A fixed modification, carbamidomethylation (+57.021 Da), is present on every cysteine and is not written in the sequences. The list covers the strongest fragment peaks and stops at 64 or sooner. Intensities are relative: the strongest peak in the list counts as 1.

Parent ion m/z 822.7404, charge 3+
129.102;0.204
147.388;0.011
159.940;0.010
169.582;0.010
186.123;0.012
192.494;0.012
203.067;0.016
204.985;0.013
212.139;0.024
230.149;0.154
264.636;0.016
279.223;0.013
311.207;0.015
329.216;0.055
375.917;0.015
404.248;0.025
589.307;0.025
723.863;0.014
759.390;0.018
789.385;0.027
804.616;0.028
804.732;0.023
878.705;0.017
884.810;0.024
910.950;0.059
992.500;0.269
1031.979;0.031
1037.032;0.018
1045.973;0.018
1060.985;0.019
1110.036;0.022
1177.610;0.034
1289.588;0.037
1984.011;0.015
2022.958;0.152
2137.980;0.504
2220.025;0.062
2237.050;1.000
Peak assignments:
ion	m/z
y3	404.25
y8	992.50
y10	1177.61
y10(2+)	589.31
y16(2+)	910.95
y18	2022.96
y19	2137.98
y20	2237.05
b2	230.15
b3	329.22
b7	759.39
b12	1289.59
b19(2+)	1031.98
y1-18	129.10
y19-17(2+)	1060.99
y20-17	2220.03
b2-18	212.14
b3-18	311.21
internal-GK	186.12
internal-DS	203.07
Peptide matches:
#1 TKVDSDITNEADGKPQTFDKEK (good, 90%)
Precursor error: +2.9 ppm
Intensity explained: 90%
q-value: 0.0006
Source protein: Interferon-inducible GTPase 1 (Iigp1, Q9QZ85)
Protein positions: 183-204
Taxon: Mus musculus
Precursor neutral mass: 2465.199 Da

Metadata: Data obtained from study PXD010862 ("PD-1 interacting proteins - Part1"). Sample source (organism): Mus musculus. The sample: material: CD4+ effector T cells; extract: Strep-Tactin affinity purification of PD-1 complexes. Proteolysis: trypsin. Instrument: Orbitrap Fusion Lumos. Multiply charged fragments may be listed at their singly charged m/z, since the data were charge-deconvoluted.